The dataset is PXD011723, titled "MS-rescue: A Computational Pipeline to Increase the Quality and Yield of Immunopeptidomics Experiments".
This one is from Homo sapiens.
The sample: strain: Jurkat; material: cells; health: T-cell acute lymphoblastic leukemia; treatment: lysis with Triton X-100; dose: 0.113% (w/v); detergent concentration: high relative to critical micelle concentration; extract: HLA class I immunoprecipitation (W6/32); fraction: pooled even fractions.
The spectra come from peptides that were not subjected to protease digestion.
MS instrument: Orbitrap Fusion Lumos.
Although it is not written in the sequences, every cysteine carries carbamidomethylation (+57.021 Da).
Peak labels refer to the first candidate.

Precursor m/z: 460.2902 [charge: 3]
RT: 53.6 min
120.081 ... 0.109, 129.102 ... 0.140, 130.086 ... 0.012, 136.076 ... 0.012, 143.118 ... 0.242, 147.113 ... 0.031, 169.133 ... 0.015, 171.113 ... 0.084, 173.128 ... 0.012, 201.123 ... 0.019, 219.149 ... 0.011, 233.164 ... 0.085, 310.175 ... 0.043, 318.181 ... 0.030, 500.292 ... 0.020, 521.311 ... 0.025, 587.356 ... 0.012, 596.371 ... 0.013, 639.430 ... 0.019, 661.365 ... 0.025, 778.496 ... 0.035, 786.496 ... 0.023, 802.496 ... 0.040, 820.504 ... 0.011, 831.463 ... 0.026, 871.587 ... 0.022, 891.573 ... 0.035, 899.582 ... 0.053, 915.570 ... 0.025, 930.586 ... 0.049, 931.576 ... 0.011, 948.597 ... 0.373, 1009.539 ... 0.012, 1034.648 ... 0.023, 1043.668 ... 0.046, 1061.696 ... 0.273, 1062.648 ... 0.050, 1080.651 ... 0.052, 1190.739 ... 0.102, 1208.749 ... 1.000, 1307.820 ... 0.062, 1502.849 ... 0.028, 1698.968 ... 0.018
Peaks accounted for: y1+ = 147.11; y2+ = 310.18; y6+ = 778.50; y7+ = 891.57; y8+ = 948.60; y10+ = 1208.75; y11+ = 1307.82; b2+ = 171.11; b3+ = 318.18; y1-H2O+ = 129.10; y1-NH3+ = 130.09; y8-NH3+ = 931.58; y10-NH3++ = 596.37; a2+ = 143.12; F immonium = 120.08; Y immonium = 136.08
Match: AVFLGLARKIYK (confident)
Chemical formula: C67H111N17O14; Share of listed intensity explained: 67%; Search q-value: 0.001; Protein match: Farnesyl pyrophosphate synthase (FDPS, P14324); Organism: Homo sapiens